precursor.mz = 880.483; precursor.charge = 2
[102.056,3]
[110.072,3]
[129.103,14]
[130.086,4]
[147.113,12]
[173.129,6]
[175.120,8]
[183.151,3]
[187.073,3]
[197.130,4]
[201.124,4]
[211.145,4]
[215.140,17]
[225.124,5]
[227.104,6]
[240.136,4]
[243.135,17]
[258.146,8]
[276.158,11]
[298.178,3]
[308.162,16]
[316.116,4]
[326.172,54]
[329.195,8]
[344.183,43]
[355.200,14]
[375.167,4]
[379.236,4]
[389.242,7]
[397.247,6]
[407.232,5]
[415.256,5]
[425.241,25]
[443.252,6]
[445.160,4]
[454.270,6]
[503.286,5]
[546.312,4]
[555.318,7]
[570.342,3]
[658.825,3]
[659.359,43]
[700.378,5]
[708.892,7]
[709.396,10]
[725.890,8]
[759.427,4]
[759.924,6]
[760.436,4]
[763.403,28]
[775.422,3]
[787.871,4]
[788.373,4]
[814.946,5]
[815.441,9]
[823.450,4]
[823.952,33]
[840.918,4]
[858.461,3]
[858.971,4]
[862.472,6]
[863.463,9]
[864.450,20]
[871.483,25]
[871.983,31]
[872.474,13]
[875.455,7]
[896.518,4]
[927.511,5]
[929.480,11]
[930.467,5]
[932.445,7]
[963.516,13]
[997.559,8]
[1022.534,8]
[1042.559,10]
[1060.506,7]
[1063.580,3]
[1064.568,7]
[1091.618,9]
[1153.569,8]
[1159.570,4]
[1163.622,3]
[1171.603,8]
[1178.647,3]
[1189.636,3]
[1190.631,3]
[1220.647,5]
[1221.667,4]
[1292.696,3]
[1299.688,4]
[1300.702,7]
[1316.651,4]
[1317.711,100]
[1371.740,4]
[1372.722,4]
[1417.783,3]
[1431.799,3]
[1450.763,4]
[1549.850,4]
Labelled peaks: y11 = 1317.711; b3-H2O = 326.172; y11²⁺ = 659.359; b3 = 344.183; prec-H2O²⁺ iso1 = 871.983; y6 = 763.403; b4-H2O = 425.241; prec-H2O²⁺ = 871.483; y7 = 864.450; b2 = 243.135; a2 = 215.140; y1-H2O = 129.103; PEK internal = 355.200; y8 = 963.516; y1 = 147.113; y2 = 276.158; y12²⁺ iso1 = 709.396; y9 = 1091.618; b9 = 997.559; y2-H2O = 258.146; PEKVT internal = 555.318; y3 = 389.242; y11-H2O iso1 = 1300.702; y12²⁺ = 708.892; PE internal = 227.104; TV-CO internal = 173.129; VPEK internal = 454.270; y13²⁺ iso1 = 759.924; b4 = 443.252; b2-H2O = 225.124; y12-NH3²⁺ = 700.378; a4 = 415.256; y4 = 503.286; y10 = 1220.647; TV internal = 201.124; y11-H2O = 1299.688; PYN internal = 375.167; b8 = 896.518; y1-NH3 = 130.086; VP internal = 197.130; y13²⁺ = 759.427; y9²⁺ = 546.312; TVP internal = 298.178; a1 = 102.056
Candidate sequences:
#1 ELTVPEKVTPYNIEK 99%
Modified residues: none | Molecular formula: C80H130N18O26 | Monoisotopic mass: 1758.9404 Da | Explained intensity: 65% | Bond coverage: 12 of 14 | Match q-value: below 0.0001 | Organism: Methanococcus maripaludis | Order not shown by the fragments: E1-L2, P10-Y11

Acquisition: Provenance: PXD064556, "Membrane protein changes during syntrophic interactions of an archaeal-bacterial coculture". Organisms in this study: Nitratidesulfovibrio vulgaris str. Hildenborough and Methanococcus maripaludis S2. Conditions of this sample: material: whole cells; medium: CCMA medium, anaerobic, 37 °C; time: stationary phase. Proteins were proteolysed with trypsin. Precursors were fragmented using HCD; instrument: Orbitrap Exploris 480.